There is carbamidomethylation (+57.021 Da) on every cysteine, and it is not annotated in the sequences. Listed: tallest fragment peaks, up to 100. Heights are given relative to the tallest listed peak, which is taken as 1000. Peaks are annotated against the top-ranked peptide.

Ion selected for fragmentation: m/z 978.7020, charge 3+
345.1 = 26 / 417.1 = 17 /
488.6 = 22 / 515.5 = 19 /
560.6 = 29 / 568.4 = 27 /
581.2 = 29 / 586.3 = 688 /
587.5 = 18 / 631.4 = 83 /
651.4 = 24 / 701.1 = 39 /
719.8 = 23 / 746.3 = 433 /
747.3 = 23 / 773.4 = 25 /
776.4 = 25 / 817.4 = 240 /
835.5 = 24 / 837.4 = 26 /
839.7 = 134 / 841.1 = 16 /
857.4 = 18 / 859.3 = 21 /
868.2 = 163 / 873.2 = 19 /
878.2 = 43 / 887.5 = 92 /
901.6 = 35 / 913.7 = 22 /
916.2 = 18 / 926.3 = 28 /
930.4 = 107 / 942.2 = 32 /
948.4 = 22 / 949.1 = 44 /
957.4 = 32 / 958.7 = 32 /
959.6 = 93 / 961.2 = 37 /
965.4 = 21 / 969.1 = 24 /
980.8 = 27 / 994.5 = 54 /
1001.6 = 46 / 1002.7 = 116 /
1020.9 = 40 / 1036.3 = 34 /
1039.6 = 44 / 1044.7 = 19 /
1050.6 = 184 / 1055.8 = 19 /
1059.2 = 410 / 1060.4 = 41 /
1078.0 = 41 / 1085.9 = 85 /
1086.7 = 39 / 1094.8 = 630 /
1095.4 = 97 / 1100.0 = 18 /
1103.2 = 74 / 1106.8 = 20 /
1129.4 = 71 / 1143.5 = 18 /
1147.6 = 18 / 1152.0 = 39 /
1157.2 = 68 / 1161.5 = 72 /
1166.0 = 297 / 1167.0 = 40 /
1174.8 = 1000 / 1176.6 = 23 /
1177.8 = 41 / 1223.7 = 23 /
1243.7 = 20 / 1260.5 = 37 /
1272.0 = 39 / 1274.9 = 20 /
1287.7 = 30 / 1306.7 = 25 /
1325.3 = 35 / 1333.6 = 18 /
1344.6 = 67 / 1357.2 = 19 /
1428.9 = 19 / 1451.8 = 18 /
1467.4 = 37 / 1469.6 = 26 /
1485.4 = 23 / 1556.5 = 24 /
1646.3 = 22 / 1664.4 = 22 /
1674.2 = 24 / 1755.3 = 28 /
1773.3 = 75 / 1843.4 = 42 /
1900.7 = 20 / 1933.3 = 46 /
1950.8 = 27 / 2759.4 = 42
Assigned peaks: y5+ (586.3), y6+ +C (746.3), y7+ +A (817.4), y8+ +I (930.4), y9+ +A (1001.6), y10+ +C (1161.5), y11+ +V (1260.5), y15++ (773.4), y25++ (1325.3), b9+ (1103.2), b18++ (887.5), b20++ +CA (1002.7), b21++ +I (1059.2), b22++ +A (1094.8), b23++ +C (1174.8), b24++ +P (1223.7), b25++ +P (1272.0), y26-H2O++ (1344.6), b8-NH3+ (926.3), b15-H2O+ (1485.4), b21-H2O++ (1050.6), b22-H2O++ (1085.9), b23-H2O++ (1166.0), y5+ iso1 (587.5), y6+ iso1 (747.3)
Match: NNGYCSCSCN[+0.9840]GGGGGGNVCAIACPPGCR
Conf.: 45%
Other contenders: NN[+0.9840]GYCSCSCNGGGGGGNVCAIACPPGCR 30%; NNGYCSCSCNGGGGGGN[+0.9840]VCAIACPPGCR 10%; N[+0.9840]NGYCSCSCNGGGGGGNVCAIACPPGCR 5%
Neutral mass: 2933.084 Da

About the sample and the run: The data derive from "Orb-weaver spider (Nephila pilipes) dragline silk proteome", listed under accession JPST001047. Sampled organism(s): Nephila pilipes. Sample conditions: material: dragline silk. Digestion protease: trypsin. Instrument for these spectra: LTQ Orbitrap. MS2 resolution: low (0.5 m/z tolerance).